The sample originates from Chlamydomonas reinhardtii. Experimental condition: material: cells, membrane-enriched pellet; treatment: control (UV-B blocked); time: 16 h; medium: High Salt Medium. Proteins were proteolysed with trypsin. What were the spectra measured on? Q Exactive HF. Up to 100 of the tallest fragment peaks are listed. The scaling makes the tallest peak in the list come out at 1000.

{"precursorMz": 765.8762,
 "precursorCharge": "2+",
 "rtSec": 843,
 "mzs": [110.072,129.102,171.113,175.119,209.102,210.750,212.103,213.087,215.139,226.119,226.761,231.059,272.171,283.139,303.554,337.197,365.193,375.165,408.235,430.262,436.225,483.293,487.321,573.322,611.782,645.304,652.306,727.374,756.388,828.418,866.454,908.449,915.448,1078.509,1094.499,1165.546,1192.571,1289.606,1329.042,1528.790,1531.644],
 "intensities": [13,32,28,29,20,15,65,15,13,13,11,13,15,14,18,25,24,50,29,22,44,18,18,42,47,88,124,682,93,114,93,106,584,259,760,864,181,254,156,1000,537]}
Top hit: VAAPNYSTPGTEAPR
Reliability: 90%
PTMs: none
Elemental formula: C66H103N19O23
Calculated monoisotopic mass: 1529.7474 Da
Bond coverage: 9 of 14
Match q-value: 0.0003
Source protein: Protein SGT1 homolog (CHLRE_12g513600v5, A0A2K3D3K8)
Organism: Chlamydomonas reinhardtii
Precursor neutral mass: 1529.738 Da
Stretches of unproven order: V1-A2, P9-A13
Fragment annotation:
  171.113 b2
  175.119 y1
  272.171 y2
  283.139 internal APN
  375.165 internal PNY
  436.225 b5-NH3
  645.304 y12²⁺
  727.374 y7
  828.418 y8
  915.448 y9
  1078.509 y10
  1192.571 y11
  1289.606 y12